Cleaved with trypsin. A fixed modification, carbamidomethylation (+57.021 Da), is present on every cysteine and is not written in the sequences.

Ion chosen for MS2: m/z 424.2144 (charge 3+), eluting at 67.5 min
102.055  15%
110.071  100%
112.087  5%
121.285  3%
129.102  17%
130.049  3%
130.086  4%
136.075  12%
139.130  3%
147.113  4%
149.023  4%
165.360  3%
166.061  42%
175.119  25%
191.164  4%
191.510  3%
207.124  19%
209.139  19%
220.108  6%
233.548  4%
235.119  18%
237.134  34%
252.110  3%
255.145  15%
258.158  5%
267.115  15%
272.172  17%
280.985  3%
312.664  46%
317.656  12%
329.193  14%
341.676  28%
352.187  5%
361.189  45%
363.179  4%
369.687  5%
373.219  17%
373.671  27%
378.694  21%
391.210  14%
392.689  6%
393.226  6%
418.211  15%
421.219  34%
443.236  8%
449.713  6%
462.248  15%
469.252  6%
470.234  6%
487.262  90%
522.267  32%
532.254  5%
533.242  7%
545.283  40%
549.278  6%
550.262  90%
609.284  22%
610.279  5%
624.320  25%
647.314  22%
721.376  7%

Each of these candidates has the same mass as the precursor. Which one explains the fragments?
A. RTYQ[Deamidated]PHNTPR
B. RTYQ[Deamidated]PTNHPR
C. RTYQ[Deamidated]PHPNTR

The answer is A. Compare the matched b and y ions: 14 for A, 10 for B and 11 for C.

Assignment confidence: 99%
Peak assignments: 175.119 is y1, 272.172 is y2, 373.219 is y3, 487.262 is y4, 624.320 is y5, 312.664 is y5 2+, 721.376 is y6, 361.189 is y6 2+, 258.158 is b2, 421.219 is b3, 550.262 is b4, 647.314 is b5, 392.689 is b6 2+, 449.713 is b7 2+, 255.145 is y2-NH3, 469.252 is y4-H2O, 470.234 is y4-NH3, 352.187 is y6-H2O 2+, 532.254 is b4-H2O, 393.226 is a3, 522.267 is a4, 418.211 is parent-H2O 3+, 207.124 is internal-PH-CO, 235.119 is internal-PH, 252.110 is internal-HN, 110.071 is Imm-H, 112.087 is Imm-R-NH3, 136.075 is Imm-Y